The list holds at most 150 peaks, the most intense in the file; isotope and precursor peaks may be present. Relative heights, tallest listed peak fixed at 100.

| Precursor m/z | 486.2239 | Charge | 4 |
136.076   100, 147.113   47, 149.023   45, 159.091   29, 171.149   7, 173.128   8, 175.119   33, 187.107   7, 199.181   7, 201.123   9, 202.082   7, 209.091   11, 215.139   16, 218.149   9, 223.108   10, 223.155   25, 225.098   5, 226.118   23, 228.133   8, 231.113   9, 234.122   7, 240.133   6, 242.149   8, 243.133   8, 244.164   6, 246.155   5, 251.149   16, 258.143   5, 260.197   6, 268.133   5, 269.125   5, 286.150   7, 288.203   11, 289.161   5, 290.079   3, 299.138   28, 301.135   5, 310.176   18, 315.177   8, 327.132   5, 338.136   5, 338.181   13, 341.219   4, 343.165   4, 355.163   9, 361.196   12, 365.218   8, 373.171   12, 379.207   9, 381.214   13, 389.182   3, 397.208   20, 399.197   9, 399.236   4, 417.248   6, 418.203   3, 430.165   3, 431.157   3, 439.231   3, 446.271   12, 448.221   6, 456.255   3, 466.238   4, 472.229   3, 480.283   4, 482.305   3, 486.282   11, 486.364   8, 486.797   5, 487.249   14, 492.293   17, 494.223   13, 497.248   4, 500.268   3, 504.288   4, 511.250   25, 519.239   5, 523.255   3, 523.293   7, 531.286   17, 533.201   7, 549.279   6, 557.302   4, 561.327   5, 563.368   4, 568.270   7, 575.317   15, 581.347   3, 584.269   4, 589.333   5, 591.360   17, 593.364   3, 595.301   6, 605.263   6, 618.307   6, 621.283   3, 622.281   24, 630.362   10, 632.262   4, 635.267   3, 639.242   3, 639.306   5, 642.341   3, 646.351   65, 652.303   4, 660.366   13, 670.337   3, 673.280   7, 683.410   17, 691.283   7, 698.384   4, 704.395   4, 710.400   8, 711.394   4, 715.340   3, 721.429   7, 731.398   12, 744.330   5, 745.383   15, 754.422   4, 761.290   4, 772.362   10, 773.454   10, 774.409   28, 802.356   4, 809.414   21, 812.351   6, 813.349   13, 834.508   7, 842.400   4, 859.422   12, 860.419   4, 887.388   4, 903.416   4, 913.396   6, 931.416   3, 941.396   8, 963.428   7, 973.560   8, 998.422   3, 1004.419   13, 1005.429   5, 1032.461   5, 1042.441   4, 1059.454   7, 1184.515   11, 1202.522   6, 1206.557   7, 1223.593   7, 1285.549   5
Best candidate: DKEC(cam)WERPTTQNSYK, firm, 99%
Precursor mass error: -1.1 ppm; Bond coverage: 10 of 14; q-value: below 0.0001; Protein: Tetraspanin (G4VS95); Protein positions: 204-218; Protein's organism: Schistosoma mansoni; Observed mass: 1940.866 Da; Stretches of unproven order: D1-E3, E6-R7, P8-T9
Peak assignments:
imm. Y 136.076
y1 147.113
imm. W 159.091
b2-H2O 226.118
y2 310.176
b3-H2O 355.163
b3 373.171
y3 397.208
RPTT internal 456.255
WER internal 472.229
y4-NH3 494.223
y4 511.250
b4 533.201
y5-NH3 622.281
C(cam)WER internal 632.262
y5 639.306
b7 1004.419
b7 isotope 1005.429
b9-H2O 1184.515
b9 1202.522
y10 1223.593
b10-H2O 1285.549

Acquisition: The origin of the sample is Schistosoma mansoni. Conditions of this sample: material: male posterior third (back end); time: adult, 45 days after mouse infection; sex: male. The enzyme used for digestion was trypsin.